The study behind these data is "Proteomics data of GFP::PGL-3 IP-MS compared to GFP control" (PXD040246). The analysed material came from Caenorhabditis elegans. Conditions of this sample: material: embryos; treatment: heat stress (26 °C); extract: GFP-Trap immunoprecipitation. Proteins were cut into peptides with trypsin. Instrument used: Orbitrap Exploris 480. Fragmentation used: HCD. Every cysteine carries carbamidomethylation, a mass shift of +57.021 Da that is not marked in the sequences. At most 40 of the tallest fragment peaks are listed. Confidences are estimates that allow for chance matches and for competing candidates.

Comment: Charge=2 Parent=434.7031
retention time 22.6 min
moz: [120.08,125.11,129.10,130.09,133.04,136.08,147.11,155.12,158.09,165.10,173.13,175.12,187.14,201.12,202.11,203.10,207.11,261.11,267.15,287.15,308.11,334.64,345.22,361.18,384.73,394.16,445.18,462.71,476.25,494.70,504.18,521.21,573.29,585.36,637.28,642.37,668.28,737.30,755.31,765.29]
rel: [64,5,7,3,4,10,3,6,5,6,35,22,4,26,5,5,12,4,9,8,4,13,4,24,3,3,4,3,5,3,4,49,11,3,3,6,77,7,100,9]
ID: LSFCGER (near certain)
PTMs: only the fixed ones; Molecular formula: C36H57N11O12S; Monoisotopic mass: 867.3909 Da; Precursor mass error: +0.9 ppm; Share of listed intensity explained: 76%; Taxon: Caenorhabditis elegans; Order not fixed by the main ion series: G5-E6
Assigned peaks:
ion	m/z
immonium F	120.08
immonium C(cam)	133.04
y1-NH3	158.09
a2	173.13
y1	175.12
b2	201.12
y4++	261.11
FC internal	308.11
y5++	334.64
y3	361.18
y4-NH3	504.18
y4	521.21
y5	668.28
y6-H2O	737.30
y6	755.31